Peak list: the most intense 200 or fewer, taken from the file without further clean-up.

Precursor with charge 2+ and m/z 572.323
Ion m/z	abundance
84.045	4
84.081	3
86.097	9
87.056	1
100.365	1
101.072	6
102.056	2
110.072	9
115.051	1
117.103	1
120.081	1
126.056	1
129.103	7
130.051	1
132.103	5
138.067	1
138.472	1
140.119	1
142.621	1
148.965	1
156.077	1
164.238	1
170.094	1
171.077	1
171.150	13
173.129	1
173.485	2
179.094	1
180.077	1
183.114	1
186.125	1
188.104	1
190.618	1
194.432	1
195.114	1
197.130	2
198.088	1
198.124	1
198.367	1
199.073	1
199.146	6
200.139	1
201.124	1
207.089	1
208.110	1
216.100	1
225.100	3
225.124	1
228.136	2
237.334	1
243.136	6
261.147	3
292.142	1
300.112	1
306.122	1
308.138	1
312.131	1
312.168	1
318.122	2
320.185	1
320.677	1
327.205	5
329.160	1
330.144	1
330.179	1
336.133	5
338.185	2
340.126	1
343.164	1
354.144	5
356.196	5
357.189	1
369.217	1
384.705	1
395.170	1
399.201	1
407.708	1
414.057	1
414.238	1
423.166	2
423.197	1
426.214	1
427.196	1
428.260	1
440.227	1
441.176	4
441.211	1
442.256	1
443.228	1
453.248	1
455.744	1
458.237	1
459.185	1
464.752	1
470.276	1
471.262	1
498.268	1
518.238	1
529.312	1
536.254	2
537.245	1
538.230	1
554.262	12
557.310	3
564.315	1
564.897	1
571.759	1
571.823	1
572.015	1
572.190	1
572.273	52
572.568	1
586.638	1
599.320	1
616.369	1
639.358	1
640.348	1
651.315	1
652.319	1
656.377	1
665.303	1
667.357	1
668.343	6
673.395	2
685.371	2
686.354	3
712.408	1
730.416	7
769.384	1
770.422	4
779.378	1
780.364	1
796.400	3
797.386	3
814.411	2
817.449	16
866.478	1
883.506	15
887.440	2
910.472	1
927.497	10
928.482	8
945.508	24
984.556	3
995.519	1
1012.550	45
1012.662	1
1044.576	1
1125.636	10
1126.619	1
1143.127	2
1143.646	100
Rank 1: VVQSGGKNIEL (0.99)
Chemical formula: C49H86N14O17; Measured neutral mass: 1142.631 Da; Order not shown by the fragments: none
Fragment assignments: 84.045: imm E-18; 84.081: imm K-17; 86.097: imm L/I; 87.056: imm N; 101.072: imm Q; 102.056: imm E; 115.051: int GG; 132.103: y1; 171.150: a2; 186.125: int GK; 188.104: int QS-28; 198.088: int QS-18; 199.146: b2; 200.139: int VQ-28; 216.100: int QS; 228.136: int VQ; 243.136: y2-18; 261.147: y2; 327.205: b3; 330.144: int QSGG; 330.179: int SGGK; 357.189: int GGKN; 414.238: b4; 442.256: b9^2+; 453.248: b5-18; 471.262: b5; 498.268: b10-17^2+; 616.369: y5; 639.358: b7-17; 656.377: b7; 673.395: y6; 712.408: y7-18; 730.416: y7; 770.422: b8; 817.449: y8; 866.478: b9-17; 883.506: b9; 927.497: y9-18; 928.482: y9-17; 945.508: y9; 984.556: a10; 995.519: b10-17; 1012.550: b10; 1044.576: y10; 1143.646: p

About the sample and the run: Sample source (organism): Homo sapiens. Experimental condition: run type: fraction series; strain: SK-N-MC expressing HLA-A*02:01; material: cells; health: Ewing sarcoma; treatment: untreated; extract: HLA class I peptides (bb7.2 immunoprecipitation); fraction: 5. Undigested sample; no protease applied. Data were collected on Orbitrap Fusion.